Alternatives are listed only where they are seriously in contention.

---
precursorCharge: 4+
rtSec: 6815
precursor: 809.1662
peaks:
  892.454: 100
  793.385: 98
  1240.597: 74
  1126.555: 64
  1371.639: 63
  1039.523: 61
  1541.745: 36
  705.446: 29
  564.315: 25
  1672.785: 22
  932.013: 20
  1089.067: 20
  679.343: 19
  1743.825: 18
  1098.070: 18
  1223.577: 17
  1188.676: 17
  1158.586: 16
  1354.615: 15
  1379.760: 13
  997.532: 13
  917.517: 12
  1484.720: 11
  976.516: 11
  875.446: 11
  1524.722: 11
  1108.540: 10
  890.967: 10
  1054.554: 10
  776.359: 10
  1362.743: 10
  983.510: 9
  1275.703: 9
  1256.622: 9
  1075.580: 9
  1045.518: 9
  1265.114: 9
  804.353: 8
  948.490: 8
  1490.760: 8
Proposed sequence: VLKQVHPDTGISSKAMGIMNSFVNDIFER
Confidence: high
Elemental formula: C142H229N39O43S2
Monoisotopic mass: 3232.6373 Da
Mass error: -0.5 ppm
Matched intensity: 87%
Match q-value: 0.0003
Neutral mass: 3232.636 Da
Order not fixed by the main ion series: V1-H6, P7-D8, G10-I11, I26-R29
Matched peaks:
564.32,y4
679.34,y5
705.45,b6
776.36,y6-NH3
793.39,y6
892.45,y7
917.52,b8
932.01,b18^2
997.53,b19^2
1039.52,y8
1054.55,b20^2
1089.07,b21-H2O^2
1098.07,b21^2
1108.54,y20^2
1126.56,y9
1188.68,b11
1223.58,y10-NH3
1240.60,y10
1265.11,y23^2
1275.70,b12
1354.62,y11-NH3
1362.74,b13
1371.64,y11
1484.72,y12
1524.72,y13-NH3
1541.75,y13
1672.79,y14
1743.83,y15

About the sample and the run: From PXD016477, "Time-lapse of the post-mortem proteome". Organism of origin: Mus musculus. Experimental condition: strain: CBB6F1; material: mandible (dentary); genotype: wild type; treatment: post-mortem at 21 °C; time: 24 h post-mortem. The digesting enzyme was trypsin. The mass spectrometer was Q Exactive.